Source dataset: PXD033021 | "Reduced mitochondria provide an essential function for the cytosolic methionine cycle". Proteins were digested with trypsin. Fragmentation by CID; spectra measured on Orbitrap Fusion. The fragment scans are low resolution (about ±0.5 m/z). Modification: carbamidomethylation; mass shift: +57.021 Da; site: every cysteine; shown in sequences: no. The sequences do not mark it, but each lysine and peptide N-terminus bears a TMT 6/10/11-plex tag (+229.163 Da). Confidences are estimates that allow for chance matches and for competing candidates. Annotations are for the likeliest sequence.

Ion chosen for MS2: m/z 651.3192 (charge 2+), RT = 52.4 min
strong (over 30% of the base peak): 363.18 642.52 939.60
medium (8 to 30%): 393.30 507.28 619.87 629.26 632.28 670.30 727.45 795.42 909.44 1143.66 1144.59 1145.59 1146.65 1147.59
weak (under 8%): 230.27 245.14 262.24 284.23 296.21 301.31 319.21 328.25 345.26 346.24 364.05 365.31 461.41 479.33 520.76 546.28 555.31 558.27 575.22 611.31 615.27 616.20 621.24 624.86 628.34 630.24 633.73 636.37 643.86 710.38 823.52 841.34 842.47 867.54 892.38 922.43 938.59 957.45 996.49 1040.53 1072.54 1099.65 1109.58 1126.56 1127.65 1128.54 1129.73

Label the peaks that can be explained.
y3 (363.18), y5 (575.22), y6 (632.28), y7 (795.42), y8 (909.44), b1 (393.30), b2 (507.28), b3 (670.30), b4 (727.45), b6 (939.60), b7 (1040.53), b8 (1127.65), y3-18 (345.26), y5-17 (558.27), y6-17 (615.27), y8-17 (892.38), b6-17 (922.43), b8-18 (1109.58), a1 (365.31), a2 (479.33), prec-18^2 (642.52), y3+i (364.05), y6-17+i (616.20), b8+i (1128.54)

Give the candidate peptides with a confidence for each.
{"YNYGPDTSR": "99%"}